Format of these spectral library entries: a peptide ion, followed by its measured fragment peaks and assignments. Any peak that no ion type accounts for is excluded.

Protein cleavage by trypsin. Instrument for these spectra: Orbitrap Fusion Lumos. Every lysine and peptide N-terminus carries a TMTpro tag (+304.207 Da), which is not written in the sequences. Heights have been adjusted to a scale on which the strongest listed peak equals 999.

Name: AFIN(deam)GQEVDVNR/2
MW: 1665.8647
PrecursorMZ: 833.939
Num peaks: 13
175.119 260 y1
272.135 188 y2-NH3
305.214 140 tag ion
376.252 590 b1
388.229 999 y3
523.322 219 b2
602.324 228 y5
636.402 163 b3
751.431 339 b4
916.446 810 y8
1031.476 119 y9
1279.653 114 b9
1280.650 157 b9 isotope
Match confidence: 0.99